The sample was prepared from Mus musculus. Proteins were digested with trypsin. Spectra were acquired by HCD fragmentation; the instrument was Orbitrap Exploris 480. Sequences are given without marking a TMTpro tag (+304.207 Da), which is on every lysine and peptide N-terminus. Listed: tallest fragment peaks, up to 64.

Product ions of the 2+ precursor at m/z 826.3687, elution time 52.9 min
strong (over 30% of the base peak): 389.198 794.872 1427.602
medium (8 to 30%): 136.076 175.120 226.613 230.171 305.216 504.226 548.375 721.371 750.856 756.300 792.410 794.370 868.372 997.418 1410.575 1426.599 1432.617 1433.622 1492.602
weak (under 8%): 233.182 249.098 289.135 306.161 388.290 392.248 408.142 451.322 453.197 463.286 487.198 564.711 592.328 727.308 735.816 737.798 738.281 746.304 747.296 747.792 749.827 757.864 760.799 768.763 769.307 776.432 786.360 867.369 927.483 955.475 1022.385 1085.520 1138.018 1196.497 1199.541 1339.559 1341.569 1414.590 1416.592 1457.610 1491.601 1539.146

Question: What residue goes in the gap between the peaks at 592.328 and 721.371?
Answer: Subtraction gives 129.043, which matches the residue mass of glutamate (E) (129.043).

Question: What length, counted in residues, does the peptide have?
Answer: Residues: 11.

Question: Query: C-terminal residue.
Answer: R, that is, arginine.

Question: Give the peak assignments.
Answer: 175.120 is y1 +R; 306.161 is y2 +M; 453.197 is y3 +M[Oxidation]; 392.248 is b1 +S; 463.286 is b2 +A; 592.328 is b3 +E; 721.371 is b4 +E; 792.410 is b5 +A; 955.475 is b6 +Y; 1199.541 is b8 +ED; 289.135 is y2-NH3; 389.198 is y3-CH4SO; 504.226 is y4-CH4SO; 867.369 is y7-CH4SO; 1196.497 is y10-CH4SO; 927.483 is a6; 794.370 is parent-CH4SO(2+); 136.076 is immonium Y; 305.216 is whole tag

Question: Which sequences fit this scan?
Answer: SAEEAYEDM[Oxidation]MR
Conf.: very high
Lower-ranked matches: none

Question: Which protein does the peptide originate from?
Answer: Protein bassoon (Bsn, O88737), residues 1193 to 1203.

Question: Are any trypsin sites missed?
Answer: Missed cleavages: none.

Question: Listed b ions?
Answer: b1, b2, b3, b4, b5, b6 and b8.

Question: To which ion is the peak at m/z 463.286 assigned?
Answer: The signal at m/z 463.286 corresponds to b2, namely the first 2 residues (SA), charge 1+.